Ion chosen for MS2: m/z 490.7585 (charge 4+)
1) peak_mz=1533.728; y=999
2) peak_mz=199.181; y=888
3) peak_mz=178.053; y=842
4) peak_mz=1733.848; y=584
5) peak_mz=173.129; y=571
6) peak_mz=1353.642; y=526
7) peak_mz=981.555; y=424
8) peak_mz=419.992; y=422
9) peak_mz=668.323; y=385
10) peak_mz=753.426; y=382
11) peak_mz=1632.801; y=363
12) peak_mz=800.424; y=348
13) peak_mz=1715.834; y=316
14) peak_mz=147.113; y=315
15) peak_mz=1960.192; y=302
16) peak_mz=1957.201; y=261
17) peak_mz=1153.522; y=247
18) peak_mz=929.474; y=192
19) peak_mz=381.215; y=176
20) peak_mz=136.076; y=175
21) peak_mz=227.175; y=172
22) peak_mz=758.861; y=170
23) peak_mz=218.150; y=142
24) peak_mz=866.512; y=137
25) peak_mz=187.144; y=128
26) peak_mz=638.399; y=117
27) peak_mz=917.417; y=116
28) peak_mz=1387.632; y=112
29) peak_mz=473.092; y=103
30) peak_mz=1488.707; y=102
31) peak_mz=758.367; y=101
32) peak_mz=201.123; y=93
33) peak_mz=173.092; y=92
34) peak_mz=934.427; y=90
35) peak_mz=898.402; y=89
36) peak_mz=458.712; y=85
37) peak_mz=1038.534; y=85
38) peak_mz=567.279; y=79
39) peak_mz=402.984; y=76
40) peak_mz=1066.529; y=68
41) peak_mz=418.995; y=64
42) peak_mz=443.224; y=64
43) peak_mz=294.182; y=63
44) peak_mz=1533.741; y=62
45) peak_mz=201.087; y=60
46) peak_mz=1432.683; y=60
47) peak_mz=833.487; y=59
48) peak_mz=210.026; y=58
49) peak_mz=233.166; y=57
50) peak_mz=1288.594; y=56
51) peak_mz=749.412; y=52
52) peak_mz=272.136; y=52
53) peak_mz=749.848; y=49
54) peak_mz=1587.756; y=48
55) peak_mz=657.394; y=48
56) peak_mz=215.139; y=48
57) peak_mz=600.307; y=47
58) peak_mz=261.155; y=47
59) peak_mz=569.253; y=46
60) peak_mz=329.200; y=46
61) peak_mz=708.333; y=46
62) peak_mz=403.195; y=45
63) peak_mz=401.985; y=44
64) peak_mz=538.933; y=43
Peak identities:
  147.113 y1+
  218.150 y2+
  381.215 y3+
  567.279 y5+
  668.323 y6+
  403.195 y7++
  934.427 y8+
  1432.683 y12+
  1533.728 y13+
  1632.801 y14+
  1733.848 y15+
  227.175 b2+
  201.123 y2-NH3+
  458.712 y8-H2O++
  708.333 y12-NH3++
  758.367 y13-H2O++
  758.861 y13-NH3++
  1715.834 y15-H2O+
  199.181 a2+
  173.092 internal-TA
  187.144 internal-IT-CO
  215.139 internal-IT
  136.076 imm Y
First choice: LITVTNRIDEHTADYAK (prob. 0.99)
Modifications: none | Theoretical neutral mass: 1959.0062 Da | Precursor mass error: -0.6 ppm | Order not shown by the fragments: N6-D9, A13-D14

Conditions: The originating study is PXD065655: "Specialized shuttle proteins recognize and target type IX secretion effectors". The biological source of the sample is Flavobacterium johnsoniae. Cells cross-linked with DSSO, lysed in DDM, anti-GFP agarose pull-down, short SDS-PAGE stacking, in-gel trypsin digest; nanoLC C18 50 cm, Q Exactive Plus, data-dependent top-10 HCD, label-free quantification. Peptides were generated by digestion with trypsin. These spectra were measured on Q Exactive Plus. Fragments with a clear isotope pattern were recalculated as singly charged ions.